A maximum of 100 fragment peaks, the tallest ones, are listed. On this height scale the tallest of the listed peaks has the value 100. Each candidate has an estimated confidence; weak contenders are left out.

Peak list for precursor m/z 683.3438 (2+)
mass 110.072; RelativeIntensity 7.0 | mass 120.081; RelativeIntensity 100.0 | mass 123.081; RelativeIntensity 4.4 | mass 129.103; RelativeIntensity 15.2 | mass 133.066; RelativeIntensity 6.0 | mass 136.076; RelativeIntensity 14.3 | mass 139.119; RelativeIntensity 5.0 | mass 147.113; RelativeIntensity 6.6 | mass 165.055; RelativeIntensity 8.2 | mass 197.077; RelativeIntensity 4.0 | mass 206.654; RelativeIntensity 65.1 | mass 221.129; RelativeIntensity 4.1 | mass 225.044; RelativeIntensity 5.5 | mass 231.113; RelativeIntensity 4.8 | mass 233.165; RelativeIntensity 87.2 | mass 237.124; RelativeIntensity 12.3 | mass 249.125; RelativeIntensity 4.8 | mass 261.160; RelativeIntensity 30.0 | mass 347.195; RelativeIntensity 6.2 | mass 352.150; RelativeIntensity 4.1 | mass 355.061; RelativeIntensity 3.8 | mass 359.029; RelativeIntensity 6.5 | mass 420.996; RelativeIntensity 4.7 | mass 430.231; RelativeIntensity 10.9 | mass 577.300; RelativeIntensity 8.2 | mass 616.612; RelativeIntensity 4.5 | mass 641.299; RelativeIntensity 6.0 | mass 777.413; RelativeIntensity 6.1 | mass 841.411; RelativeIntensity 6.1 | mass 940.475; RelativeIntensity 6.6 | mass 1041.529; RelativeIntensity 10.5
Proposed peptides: {"LFTYSLFM[+15.9949]AEK": 0.99}
Cleavages seen: 5 of 10
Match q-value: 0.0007
Protein: CRISPR-associated endoribonuclease Cas6 (cas6, Q8U1S4)
Location: 53-63
Protein's organism: Pyrococcus furiosus
Measured neutral mass: 1364.673 Da
Identified fragments:
F immonium	120.08
y1-H2O	129.10
Y immonium	136.08
y1	147.11
internal-FT-CO	221.13
internal-FT-H2O	231.11
a2	233.17
internal-FT	249.13
b2	261.16
y3	347.20
internal-TYS	352.15
y4-CH4SO	430.23
y5-CH4SO	577.30
y5	641.30
y7-CH4SO	777.41
y7	841.41
y8-CH4SO	940.48
y9-CH4SO	1041.53

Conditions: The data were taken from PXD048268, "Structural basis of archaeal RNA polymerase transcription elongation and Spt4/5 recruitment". Sample origin: Pyrococcus furiosus. Conditions of this sample: material: His-tag affinity eluate from cell lysate; genotype: His-tagged rpoD (RNA polymerase subunit D); treatment: pulldown bait: His-tagged RNA polymerase; time: 12 hours growth; medium: half-strength SME with yeast extract, peptone, pyruvate; setting: 95 °C, anaerobic. Protease used: trypsin. Instrument used: Q Exactive HF.